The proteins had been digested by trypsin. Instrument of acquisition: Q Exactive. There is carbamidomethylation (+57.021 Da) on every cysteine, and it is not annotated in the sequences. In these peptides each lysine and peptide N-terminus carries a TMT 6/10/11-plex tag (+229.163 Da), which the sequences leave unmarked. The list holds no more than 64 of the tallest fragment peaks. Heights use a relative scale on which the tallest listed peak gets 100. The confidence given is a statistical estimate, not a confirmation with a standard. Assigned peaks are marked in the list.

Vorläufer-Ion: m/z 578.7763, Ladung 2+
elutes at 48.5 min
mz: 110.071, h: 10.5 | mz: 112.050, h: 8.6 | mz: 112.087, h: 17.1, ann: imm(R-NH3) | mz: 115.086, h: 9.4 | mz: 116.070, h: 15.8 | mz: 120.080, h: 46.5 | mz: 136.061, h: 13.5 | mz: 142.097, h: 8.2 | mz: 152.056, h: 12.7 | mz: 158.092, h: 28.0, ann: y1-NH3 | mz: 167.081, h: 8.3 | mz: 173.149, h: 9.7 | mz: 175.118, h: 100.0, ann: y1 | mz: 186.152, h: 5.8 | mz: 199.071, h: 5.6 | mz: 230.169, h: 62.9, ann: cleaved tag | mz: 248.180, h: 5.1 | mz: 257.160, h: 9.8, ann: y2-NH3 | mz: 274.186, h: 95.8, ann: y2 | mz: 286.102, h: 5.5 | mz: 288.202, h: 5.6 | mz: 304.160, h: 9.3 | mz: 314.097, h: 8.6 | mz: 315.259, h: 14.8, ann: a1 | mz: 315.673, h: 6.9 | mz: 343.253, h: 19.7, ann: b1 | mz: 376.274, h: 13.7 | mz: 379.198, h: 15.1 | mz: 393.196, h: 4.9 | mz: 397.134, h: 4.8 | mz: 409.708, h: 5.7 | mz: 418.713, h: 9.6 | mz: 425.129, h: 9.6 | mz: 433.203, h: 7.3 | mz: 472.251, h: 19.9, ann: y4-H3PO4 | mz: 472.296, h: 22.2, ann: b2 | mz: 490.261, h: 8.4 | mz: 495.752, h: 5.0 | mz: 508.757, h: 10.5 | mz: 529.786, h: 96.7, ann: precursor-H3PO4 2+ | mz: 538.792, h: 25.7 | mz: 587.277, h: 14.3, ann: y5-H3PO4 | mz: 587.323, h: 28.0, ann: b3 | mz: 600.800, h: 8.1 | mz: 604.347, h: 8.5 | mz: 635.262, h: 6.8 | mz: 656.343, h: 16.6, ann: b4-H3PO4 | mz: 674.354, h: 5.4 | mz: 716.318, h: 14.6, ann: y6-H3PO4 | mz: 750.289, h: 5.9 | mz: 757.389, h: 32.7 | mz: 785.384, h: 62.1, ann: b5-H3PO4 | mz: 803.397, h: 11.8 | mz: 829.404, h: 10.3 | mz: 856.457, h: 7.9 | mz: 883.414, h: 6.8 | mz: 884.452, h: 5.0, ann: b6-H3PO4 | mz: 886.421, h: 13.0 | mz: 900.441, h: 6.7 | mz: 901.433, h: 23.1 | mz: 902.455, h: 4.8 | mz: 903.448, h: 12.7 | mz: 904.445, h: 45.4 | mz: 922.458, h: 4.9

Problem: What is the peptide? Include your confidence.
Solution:
  LEDS[+79.9663]EVR: 99%

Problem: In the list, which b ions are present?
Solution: b1, b2 and b3.

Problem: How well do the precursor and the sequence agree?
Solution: Taking 578.7761 as the calculated m/z, the error equals +0.4 ppm.

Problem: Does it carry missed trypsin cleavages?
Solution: It has none.

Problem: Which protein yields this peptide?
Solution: Cell cycle and apoptosis regulator protein 2 (CCAR2, Q8N163), residues 668 to 674.